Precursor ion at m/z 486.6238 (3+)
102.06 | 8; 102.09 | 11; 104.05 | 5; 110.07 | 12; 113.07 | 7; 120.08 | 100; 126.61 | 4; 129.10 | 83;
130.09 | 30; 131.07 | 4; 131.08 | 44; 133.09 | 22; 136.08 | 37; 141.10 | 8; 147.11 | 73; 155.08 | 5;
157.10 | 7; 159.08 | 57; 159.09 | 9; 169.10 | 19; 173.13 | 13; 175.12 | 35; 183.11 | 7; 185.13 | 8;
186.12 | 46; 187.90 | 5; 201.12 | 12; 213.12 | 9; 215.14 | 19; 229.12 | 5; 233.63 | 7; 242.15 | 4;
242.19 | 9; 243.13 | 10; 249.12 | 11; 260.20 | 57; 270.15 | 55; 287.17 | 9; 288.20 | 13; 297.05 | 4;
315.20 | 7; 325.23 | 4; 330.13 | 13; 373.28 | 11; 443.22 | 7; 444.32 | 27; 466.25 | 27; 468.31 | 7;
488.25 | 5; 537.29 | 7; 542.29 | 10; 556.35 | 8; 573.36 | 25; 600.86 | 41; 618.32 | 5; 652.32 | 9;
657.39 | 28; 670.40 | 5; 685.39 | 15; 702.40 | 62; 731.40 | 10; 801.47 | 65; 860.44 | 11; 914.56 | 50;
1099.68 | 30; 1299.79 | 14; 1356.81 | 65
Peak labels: 102.06 (imm. E); 129.10 (y1-18); 130.09 (y1-17); 131.08 (a2); 147.11 (y1); 157.10 (internal GV); 159.08 (b2); 173.13 (internal VT-28); 183.11 (internal VT-18); 185.13 (internal AL); 201.12 (internal VT); 229.12 (internal VE); 242.19 (y2-18); 260.20 (y2); 287.17 (internal TK[Carbamidomethyl]); 330.13 (internal EEA); 373.28 (y3); 443.22 (internal EEAL); 444.32 (y4); 573.36 (y5); 600.86 (y10^2+); 657.39 (b6); 670.40 (y12-17^2+); 685.39 (y6-17); 702.40 (y6); 801.47 (y7); 914.56 (y8); 1099.68 (y9); 1299.79 (y11); 1356.81 (y12)
Call: TGVTK[Carbamidomethyl]LVEEALLK [good]
Mods: carbamidomethylation on K5 | Explained intensity: 61% | Bonds covered: 12 of 12 | Protein: Variant surface glycoprotein MITAT 1.2 (P26332) | Species: Trypanosoma brucei | Observed mass: 1456.850 Da | Order not shown by the fragments: none

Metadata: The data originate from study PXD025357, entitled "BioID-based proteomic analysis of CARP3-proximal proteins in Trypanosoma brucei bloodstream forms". Sample species: Trypanosoma brucei. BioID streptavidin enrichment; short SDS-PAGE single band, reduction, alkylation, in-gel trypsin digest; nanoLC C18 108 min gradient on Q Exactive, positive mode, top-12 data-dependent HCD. The sample: material: cells; time: bloodstream form. The protease here was trypsin. The instrument was Q Exactive. The software merged each recognised isotope cluster into one peak at charge 1.